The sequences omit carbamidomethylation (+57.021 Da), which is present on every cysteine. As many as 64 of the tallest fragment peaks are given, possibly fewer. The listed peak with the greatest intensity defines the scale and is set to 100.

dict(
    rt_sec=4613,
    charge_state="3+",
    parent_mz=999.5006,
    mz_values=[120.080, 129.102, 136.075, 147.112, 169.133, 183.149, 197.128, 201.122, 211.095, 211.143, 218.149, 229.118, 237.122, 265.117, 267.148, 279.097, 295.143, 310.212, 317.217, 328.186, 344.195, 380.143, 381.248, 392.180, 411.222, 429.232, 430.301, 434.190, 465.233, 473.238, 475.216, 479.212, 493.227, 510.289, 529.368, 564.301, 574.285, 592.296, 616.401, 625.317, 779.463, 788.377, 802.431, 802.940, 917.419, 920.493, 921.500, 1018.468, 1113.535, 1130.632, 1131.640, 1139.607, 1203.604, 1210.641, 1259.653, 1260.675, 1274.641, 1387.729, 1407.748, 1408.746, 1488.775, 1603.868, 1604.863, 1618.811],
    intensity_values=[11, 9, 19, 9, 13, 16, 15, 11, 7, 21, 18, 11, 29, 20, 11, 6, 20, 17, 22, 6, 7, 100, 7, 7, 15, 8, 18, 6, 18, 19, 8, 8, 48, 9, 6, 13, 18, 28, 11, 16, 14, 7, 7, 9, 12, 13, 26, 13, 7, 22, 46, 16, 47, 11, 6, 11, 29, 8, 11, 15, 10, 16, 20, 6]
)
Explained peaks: 129.10: y1-H2O, 136.08: imm. Y, 147.11: y1, 169.13: VP-CO internal, 183.15: PI-CO internal, 197.13: VP internal, 201.12: y2-NH3, 211.14: PI internal, 218.15: y2, 229.12: DL internal, 237.12: a2, 265.12: b2, 279.10: YD internal, 310.21: LVP internal, 317.22: y3, 328.19: DLV internal, 380.14: b3, 381.25: PIVA internal, 392.18: YDL internal, 430.30: y4, 465.23: a4, 475.22: b4-H2O, 493.23: b4, 510.29: PIVAE internal, 529.37: y5, 564.30: a5, 574.29: b5-H2O, 592.30: b5, 616.40: y6, 625.32: PIVAED internal, 779.46: y7, 802.43: b7, 1139.61: y11-CH4SO, 1203.60: y11, 1210.64: y12-CH4SO, 1274.64: y12, 1387.73: y13, 1488.78: y14
Best match: TYDLVPIVAEDYETLAGM[Oxidation]GYYSVIVAK
P(correct): 99%
Elemental formula: C138H210N28O44S; Calculated monoisotopic mass: 2995.4776 Da; Precursor mass error: +0.8 ppm; Bonds covered: 16 of 26; Observed mass: 2995.480 Da

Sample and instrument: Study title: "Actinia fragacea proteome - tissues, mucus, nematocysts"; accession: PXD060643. Species: Actinia fragacea. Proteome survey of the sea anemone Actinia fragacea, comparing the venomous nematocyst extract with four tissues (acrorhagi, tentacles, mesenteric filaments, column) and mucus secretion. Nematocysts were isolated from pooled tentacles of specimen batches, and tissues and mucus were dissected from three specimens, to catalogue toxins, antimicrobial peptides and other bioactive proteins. Sample details: material: nematocysts; extract: SDT buffer protein extract, trypsin digest. Peptides were produced with trypsin as the protease. Spectrometer: Q Exactive HF.